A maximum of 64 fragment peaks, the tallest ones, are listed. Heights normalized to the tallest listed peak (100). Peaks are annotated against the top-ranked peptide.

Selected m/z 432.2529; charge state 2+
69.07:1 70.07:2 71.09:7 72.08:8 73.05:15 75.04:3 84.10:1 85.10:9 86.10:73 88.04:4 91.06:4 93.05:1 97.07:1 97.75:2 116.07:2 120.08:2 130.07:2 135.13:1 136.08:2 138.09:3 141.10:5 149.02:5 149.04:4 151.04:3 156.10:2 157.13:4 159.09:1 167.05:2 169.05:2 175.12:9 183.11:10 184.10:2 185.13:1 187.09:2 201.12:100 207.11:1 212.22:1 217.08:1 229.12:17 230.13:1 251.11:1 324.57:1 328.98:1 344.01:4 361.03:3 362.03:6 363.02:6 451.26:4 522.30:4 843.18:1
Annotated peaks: 175.12 (y1 +R), 451.26 (y3 +YL), 522.30 (y4 +A), 229.12 (b2 +DL), 88.04 (a1), 201.12 (a2), 157.13 (LA-CO internal), 185.13 (LA internal), 86.10 (L/I immonium), 136.08 (Y immonium)
Proposed peptides:
1) DLLAYLR, probability 80%
Observed mass: 862.491 Da

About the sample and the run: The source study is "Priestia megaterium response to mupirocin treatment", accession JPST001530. The origin of the sample is Priestia megaterium NBRC 15308 = ATCC 14581. The sample was digested using trypsin. The instrument in this experiment was Q Exactive.